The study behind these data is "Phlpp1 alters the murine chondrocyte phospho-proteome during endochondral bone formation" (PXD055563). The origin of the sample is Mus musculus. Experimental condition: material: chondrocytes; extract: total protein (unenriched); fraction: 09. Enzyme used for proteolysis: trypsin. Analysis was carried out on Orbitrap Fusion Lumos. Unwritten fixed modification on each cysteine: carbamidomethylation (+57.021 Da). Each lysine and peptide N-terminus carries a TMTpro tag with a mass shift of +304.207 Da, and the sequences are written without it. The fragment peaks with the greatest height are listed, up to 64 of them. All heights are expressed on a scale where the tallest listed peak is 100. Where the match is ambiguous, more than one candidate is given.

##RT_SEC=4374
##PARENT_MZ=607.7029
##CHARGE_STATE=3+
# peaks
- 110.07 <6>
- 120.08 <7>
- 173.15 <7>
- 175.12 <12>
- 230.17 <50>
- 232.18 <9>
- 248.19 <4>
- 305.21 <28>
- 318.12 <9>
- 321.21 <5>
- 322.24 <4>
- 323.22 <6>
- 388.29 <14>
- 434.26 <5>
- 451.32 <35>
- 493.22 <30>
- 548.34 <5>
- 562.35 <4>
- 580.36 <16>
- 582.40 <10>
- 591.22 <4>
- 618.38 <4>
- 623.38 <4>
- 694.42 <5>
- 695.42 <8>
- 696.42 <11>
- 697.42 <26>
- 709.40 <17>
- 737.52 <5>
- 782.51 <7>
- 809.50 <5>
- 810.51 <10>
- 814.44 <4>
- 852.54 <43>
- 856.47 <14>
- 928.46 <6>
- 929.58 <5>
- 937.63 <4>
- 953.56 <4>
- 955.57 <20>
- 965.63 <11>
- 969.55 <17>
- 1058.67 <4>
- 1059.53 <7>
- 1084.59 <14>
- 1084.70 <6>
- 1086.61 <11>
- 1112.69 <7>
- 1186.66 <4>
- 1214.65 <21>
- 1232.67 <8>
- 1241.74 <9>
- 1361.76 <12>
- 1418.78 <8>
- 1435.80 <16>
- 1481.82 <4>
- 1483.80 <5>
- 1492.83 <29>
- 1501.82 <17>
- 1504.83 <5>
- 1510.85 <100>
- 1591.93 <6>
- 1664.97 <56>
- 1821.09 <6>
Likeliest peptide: KDLFEEK - 70%; alternatively KDIFEEK - 30%
Annotation, assuming the first:
120.08	imm(F)
305.21	intact tag
451.32	y1+
548.34	b4-NH3++
562.35	y2-H2O+
580.36	y2+
709.40	y3+
737.52	b1+
852.54	b2+
856.47	y4+
937.63	a3+
965.63	b3+
969.55	y5+
1084.59	y6+
1084.70	a4+
1112.69	b4+
1241.74	b5+
1821.09	prec+